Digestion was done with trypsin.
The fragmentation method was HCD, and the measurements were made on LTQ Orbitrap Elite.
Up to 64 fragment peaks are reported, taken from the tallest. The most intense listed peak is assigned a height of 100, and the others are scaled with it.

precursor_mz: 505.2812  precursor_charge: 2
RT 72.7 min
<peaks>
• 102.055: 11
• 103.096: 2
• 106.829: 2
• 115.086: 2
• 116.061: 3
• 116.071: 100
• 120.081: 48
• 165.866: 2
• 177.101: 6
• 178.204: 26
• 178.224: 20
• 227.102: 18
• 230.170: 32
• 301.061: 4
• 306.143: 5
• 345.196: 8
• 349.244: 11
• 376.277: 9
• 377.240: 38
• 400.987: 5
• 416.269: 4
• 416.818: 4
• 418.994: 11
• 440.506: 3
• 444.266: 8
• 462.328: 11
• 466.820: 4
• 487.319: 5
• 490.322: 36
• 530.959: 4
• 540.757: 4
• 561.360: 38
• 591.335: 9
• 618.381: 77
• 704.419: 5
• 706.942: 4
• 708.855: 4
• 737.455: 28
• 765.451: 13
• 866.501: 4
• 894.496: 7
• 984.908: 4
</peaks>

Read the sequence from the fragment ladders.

In neutral form, the 2+ precursor at m/z 505.2812 has a mass of 1008.548 Da.

The b-ion series, read from the N-terminus, with a start of 1.007 (one proton):
b1 377.240: +376.233 = F with the terminal +229.16
b2 490.322: +113.082 = L/I
b3 561.360: +71.038 = A
b4 618.381: +57.021 = G
b5 765.451: +147.070 = F
b6 894.496: +129.045 = E
Subtract the last b ion from the whole peptide (MH+, less water): 97.05 = P

Peptide: (tmt)-FLAGFEP | calculated mass: 1008.548 Da. These steps cannot tell L from I.

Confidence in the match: 0.99
Fragment matches: 102.055: E immonium | 116.071: y1 | 120.081: F immonium | 227.102: y2-18 | 230.170: whole tag | 349.244: a1 | 377.240: b1 | 462.328: a2 | 490.322: b2 | 561.360: b3 | 618.381: b4 | 737.455: a5 | 765.451: b5 | 866.501: a6 | 894.496: b6